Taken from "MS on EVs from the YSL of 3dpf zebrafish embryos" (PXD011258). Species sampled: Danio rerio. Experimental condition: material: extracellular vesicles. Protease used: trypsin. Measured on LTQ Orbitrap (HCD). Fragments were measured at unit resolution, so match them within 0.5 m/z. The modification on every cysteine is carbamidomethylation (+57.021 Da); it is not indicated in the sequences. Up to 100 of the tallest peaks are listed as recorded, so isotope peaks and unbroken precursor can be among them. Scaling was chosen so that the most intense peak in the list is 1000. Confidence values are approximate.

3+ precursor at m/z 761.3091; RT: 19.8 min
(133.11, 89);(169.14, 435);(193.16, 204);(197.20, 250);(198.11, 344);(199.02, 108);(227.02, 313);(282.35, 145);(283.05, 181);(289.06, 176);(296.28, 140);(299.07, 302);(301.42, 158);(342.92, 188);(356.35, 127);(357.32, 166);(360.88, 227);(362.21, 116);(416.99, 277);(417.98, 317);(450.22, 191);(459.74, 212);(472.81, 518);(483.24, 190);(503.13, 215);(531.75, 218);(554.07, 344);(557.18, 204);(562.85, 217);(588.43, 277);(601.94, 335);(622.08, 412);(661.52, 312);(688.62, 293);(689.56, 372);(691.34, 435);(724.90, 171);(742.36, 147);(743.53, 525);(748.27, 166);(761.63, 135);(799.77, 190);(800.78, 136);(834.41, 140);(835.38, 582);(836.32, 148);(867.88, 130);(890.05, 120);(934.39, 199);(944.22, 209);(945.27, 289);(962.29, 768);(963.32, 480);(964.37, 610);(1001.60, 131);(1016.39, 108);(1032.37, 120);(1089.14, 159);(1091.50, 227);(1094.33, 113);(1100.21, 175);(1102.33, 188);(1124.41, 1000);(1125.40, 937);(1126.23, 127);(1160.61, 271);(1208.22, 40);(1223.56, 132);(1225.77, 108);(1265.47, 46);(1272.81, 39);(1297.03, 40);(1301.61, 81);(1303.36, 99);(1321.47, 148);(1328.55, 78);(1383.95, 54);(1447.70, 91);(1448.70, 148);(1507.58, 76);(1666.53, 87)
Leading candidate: GYTGTHCGQPVCESGCQNGGR (0.99)
Modifications: only the fixed ones
Precursor error: -0.2 ppm
Explained intensity: 35%
Bond coverage: 11 of 20
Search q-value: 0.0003
Observed mass: 2280.905 Da
What each peak is: 289.06: y3, 691.34: y6, 748.27: y7, 835.38: y8, 964.37: y9, 1124.41: y10, 562.85: y10^2+, 1223.56: y11, 1448.70: y13, 724.90: y13^2+, 601.94: y16^3+, 742.36: y20^3+, 834.41: b8, 962.29: b9, 1447.70: b13, 945.27: b9-17, 934.39: a9, 417.98: b8^2+ or y8^2+, 836.32: y8 13C, 963.32: b9 13C